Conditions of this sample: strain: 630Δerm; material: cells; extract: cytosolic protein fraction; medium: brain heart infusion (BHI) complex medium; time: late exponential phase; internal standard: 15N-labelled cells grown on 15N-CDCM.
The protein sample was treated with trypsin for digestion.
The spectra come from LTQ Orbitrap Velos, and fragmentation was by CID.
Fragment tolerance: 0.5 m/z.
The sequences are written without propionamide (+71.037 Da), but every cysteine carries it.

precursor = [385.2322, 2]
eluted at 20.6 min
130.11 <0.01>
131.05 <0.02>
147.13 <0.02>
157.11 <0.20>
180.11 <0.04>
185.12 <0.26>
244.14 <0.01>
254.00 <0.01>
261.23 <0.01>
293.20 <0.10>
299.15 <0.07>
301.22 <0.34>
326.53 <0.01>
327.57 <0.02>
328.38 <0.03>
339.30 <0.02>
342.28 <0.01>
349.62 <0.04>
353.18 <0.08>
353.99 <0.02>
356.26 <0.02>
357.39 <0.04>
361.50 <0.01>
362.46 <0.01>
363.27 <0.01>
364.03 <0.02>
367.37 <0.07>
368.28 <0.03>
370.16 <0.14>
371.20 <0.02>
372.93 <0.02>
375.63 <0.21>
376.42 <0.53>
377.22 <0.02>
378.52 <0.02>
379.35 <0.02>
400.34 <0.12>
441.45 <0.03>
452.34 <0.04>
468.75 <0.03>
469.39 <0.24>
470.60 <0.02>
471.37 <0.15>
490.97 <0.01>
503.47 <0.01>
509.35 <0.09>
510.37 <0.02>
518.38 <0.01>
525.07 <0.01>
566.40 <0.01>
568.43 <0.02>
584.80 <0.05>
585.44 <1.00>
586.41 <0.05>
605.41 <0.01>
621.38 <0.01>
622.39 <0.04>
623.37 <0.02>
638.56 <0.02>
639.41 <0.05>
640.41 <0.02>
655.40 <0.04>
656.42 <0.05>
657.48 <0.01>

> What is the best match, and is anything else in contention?
ALNAVPGK (99%)

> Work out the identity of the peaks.
301.22 (y3+ +PGK) | 400.34 (y4+ +V) | 471.37 (y5+ +A) | 585.44 (y6+ +N) | 293.20 (y6++) | 185.12 (b2+ +AL) | 299.15 (b3+ +N) | 370.16 (b4+ +A) | 469.39 (b5+ +V) | 353.18 (b4-NH3+) | 452.34 (b5-NH3+) | 157.11 (a2+) | 376.42 (parent-H2O++) | 353.99 (b4-NH3+ isotope) | 371.20 (b4+ isotope) | 586.41 (y6+ isotope)